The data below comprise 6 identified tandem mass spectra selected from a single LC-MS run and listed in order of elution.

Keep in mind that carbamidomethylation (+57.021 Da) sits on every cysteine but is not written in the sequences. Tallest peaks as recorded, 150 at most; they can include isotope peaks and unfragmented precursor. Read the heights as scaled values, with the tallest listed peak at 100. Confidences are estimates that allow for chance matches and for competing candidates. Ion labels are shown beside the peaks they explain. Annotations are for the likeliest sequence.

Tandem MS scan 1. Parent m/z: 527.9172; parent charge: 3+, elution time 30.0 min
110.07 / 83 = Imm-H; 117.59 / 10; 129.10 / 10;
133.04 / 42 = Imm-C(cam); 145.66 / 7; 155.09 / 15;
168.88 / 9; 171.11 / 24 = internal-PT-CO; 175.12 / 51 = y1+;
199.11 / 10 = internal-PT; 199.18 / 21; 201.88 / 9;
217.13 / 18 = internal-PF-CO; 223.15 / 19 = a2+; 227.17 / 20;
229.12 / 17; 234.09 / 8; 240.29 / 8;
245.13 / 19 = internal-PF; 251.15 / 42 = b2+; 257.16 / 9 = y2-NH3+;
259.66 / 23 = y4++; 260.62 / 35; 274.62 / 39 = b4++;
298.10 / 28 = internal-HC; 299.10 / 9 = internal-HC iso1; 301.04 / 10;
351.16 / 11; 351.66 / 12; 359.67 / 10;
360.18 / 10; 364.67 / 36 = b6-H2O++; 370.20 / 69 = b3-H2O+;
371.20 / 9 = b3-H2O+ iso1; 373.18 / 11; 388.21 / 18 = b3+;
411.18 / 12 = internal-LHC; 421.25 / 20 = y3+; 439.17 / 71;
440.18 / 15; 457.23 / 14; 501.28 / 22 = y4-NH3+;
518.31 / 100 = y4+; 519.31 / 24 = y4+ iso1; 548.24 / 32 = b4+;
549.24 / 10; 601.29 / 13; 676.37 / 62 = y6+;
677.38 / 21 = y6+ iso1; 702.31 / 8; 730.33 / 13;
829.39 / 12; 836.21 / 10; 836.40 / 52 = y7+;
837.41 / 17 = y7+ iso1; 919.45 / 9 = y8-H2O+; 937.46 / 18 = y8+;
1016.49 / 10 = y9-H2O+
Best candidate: HLHCPTCGTPFVR
Confidence: 0.99
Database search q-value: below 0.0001

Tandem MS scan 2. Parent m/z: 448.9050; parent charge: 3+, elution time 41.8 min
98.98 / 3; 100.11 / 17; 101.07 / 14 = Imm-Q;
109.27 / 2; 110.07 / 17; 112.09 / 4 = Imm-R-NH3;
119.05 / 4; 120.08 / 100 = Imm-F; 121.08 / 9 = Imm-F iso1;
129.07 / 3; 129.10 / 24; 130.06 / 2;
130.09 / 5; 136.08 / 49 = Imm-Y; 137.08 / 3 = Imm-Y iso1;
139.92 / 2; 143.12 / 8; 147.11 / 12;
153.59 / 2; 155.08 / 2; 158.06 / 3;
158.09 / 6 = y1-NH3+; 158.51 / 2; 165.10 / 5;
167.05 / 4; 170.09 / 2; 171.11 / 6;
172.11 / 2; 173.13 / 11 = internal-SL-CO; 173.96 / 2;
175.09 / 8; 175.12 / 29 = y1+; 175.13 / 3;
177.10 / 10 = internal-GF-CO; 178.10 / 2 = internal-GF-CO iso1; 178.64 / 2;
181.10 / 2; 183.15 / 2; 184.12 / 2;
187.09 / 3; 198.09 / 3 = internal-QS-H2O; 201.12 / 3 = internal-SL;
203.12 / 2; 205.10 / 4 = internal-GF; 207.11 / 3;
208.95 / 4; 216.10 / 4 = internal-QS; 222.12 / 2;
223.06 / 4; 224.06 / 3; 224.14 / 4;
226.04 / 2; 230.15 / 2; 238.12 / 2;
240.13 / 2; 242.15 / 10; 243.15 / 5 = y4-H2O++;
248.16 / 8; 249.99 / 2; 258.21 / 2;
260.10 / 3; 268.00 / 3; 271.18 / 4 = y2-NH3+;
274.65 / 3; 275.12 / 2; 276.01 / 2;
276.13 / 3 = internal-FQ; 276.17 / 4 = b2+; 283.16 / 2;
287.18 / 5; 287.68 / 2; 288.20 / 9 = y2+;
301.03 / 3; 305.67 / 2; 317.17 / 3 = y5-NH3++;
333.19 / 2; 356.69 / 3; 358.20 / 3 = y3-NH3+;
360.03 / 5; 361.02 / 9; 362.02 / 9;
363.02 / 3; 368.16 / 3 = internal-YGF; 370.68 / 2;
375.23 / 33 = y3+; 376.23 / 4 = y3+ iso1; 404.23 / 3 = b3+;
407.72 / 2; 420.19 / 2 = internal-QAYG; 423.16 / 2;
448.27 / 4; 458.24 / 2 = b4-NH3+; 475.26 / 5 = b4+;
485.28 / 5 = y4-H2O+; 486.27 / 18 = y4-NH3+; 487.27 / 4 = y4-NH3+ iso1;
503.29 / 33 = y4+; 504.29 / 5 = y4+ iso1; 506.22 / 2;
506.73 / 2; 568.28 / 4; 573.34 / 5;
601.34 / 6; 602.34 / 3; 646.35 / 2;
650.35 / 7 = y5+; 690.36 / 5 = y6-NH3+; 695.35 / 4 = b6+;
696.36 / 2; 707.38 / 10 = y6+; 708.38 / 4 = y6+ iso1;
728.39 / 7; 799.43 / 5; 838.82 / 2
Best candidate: FKQAYGFQSLR
Confidence: 0.99
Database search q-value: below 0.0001

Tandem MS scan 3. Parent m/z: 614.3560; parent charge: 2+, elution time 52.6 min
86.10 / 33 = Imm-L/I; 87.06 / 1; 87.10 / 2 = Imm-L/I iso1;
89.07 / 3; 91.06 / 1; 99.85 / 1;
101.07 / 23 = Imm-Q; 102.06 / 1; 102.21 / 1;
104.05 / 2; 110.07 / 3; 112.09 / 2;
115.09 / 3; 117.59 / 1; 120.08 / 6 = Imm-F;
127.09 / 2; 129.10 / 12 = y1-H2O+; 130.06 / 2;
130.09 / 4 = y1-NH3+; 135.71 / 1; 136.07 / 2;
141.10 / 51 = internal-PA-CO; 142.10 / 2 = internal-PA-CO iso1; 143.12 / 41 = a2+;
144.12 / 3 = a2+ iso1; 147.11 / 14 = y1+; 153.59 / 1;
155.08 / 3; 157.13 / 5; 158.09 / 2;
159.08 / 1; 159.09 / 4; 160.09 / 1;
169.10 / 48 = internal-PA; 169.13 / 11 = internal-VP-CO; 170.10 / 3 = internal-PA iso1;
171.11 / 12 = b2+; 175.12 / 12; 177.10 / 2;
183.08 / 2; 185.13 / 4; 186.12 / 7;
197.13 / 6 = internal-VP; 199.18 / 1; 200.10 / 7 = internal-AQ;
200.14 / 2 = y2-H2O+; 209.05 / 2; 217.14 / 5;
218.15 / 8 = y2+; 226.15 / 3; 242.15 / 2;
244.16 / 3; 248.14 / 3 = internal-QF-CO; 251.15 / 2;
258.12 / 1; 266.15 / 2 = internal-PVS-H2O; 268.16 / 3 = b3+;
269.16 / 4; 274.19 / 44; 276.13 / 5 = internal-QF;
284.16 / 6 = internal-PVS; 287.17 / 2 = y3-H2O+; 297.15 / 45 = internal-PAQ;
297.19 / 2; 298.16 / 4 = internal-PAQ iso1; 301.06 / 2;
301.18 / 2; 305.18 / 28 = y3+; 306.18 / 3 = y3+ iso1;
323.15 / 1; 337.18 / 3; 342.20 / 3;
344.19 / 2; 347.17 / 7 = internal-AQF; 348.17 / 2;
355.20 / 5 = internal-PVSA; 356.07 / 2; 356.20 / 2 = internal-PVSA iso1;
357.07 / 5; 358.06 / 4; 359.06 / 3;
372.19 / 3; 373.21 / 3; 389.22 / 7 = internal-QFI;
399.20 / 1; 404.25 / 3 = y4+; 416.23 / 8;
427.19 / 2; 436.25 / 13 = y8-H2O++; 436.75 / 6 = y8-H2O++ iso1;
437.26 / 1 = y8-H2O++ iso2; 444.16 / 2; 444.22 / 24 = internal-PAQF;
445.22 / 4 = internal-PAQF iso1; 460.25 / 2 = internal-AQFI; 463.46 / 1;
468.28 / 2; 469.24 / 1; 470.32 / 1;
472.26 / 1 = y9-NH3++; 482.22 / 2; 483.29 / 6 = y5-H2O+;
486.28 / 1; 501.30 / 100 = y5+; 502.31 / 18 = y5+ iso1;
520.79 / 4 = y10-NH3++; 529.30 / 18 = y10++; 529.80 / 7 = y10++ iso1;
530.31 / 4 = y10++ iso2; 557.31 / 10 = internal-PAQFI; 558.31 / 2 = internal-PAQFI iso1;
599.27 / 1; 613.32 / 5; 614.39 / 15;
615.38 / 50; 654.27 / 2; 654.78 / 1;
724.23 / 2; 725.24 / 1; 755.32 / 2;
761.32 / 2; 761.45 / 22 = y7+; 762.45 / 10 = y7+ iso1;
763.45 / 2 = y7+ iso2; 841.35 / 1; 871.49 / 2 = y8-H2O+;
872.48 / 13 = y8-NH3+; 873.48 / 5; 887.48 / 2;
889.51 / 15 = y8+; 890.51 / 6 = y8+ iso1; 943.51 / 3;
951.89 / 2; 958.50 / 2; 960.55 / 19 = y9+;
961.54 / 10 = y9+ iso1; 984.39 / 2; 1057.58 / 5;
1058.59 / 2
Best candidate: AVPAQFIPVSAK
Confidence: 0.99
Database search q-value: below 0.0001

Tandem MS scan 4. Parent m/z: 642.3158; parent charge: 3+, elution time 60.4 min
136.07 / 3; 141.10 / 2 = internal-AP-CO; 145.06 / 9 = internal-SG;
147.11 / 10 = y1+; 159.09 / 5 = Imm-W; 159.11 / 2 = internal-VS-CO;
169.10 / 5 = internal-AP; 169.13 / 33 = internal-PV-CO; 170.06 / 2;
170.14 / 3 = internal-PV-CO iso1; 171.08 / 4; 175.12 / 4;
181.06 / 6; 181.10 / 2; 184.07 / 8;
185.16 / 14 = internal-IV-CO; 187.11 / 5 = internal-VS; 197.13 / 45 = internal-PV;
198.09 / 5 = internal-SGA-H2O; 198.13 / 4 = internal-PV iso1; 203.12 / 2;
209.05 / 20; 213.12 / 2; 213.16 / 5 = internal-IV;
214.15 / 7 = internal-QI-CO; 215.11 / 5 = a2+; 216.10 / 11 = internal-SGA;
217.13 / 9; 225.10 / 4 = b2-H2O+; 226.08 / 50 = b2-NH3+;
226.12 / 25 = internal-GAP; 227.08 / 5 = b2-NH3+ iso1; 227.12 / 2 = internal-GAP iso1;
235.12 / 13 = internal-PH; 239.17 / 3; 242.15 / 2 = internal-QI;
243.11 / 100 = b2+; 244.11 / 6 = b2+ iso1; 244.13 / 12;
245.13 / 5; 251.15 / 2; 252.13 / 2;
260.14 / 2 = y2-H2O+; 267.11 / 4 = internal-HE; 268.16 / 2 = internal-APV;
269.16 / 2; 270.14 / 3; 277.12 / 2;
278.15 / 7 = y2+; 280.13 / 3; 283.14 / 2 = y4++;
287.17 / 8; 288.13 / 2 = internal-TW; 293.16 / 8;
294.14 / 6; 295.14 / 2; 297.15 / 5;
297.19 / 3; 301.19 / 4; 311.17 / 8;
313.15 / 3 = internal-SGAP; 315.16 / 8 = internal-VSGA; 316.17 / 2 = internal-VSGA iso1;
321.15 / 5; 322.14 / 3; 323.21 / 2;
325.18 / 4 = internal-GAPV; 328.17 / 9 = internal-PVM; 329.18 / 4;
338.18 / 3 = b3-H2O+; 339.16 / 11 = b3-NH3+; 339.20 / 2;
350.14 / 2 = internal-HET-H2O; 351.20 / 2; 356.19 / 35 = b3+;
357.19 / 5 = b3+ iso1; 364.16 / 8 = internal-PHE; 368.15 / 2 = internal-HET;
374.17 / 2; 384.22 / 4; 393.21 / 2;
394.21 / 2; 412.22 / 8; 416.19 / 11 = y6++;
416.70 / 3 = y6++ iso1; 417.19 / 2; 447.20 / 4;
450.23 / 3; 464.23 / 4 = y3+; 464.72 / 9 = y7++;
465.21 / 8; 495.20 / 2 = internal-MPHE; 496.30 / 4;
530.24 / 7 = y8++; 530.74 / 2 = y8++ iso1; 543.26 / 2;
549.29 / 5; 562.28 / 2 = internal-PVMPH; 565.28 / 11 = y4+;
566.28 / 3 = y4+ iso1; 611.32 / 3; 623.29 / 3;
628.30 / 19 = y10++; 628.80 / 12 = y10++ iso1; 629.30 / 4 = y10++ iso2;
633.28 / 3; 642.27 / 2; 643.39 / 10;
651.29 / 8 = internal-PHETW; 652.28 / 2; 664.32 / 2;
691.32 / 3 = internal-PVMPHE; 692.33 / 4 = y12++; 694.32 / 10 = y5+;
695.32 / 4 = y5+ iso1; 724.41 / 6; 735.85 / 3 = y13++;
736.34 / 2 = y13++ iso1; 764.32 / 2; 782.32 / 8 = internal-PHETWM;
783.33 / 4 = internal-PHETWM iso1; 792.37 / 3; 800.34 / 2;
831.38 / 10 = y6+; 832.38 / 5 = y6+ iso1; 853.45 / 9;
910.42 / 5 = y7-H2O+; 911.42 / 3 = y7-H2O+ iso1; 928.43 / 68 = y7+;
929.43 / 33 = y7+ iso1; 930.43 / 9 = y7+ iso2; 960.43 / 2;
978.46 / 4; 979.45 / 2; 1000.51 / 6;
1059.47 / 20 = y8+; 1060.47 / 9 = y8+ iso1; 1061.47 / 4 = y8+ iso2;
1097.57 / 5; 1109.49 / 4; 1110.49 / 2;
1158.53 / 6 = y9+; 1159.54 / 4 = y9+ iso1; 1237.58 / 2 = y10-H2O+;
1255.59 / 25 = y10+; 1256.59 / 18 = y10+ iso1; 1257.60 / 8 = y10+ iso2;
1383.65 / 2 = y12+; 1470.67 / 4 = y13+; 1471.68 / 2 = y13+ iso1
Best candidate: NQIVSGAPVMPHETWMK
Confidence: 0.99
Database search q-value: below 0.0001

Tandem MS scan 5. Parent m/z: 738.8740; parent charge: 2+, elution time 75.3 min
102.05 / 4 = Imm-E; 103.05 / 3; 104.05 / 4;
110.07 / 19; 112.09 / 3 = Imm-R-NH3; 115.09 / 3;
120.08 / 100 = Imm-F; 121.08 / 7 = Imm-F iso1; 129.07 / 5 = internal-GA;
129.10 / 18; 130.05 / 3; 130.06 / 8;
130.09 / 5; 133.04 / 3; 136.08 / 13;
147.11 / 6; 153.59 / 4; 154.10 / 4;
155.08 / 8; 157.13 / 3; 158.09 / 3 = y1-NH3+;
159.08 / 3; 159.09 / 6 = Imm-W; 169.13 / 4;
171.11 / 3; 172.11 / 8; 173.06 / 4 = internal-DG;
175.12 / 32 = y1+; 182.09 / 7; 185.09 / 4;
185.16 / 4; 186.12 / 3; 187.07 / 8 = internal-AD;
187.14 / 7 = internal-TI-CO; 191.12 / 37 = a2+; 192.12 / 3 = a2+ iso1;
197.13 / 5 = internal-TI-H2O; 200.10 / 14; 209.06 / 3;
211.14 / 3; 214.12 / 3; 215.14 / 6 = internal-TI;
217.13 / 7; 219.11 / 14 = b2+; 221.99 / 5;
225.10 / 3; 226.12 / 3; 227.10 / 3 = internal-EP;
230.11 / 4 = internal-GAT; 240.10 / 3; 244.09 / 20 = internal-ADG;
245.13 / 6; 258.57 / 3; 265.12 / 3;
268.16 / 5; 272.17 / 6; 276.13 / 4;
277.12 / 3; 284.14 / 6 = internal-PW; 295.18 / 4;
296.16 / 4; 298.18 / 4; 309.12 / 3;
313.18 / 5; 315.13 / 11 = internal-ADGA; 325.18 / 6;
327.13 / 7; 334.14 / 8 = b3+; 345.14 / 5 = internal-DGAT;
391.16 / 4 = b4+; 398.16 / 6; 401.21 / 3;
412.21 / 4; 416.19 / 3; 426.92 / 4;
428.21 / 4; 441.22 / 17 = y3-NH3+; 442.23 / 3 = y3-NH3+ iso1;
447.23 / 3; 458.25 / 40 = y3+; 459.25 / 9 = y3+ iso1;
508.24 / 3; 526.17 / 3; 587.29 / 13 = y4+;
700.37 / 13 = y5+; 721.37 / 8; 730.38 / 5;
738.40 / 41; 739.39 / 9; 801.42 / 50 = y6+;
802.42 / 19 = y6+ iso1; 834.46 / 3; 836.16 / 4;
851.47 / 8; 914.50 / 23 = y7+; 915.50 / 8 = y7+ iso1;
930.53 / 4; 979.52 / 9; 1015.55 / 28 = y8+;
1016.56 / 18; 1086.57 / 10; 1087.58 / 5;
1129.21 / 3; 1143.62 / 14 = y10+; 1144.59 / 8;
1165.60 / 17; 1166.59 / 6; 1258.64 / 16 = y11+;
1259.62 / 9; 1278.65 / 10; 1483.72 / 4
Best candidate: FADGATITIEPWR
Confidence: 0.99
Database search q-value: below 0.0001

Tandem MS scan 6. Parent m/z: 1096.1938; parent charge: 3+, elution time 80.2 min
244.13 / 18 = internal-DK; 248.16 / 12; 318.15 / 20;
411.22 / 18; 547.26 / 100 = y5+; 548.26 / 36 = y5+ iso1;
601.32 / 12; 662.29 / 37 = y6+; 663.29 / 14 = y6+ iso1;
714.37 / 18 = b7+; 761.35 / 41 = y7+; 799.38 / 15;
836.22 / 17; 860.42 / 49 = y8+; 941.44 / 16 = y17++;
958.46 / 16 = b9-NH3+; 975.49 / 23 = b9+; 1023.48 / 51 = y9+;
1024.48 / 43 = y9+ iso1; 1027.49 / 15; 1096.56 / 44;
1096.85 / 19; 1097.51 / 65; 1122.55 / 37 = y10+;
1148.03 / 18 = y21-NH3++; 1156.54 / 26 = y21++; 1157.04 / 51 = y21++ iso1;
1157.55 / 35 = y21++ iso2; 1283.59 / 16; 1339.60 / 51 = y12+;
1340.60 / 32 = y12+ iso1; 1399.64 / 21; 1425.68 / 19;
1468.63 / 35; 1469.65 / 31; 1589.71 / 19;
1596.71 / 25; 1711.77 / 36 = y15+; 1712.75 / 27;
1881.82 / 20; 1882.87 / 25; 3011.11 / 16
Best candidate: GKTEGQLNFPYGIAVDKEGCVYVVDSGNNR
Confidence: 0.90
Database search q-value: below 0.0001

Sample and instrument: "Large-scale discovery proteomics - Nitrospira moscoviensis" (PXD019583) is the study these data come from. Sample organism: Nitrospira moscoviensis. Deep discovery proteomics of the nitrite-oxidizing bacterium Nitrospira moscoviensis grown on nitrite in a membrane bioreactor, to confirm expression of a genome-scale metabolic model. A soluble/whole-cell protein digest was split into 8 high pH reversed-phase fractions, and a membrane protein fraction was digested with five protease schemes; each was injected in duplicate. Experimental condition: run type: fraction series; strain: M-1; genome: NZ_CP011801.1; material: cells; medium: NOB mineral salts medium with nitrite; setting: membrane bioreactor, steady state; extract: soluble protein fraction, high pH reversed-phase fractionated; fraction: high pH fraction 6. Digestion protease: trypsin. The measurements were made on Q Exactive.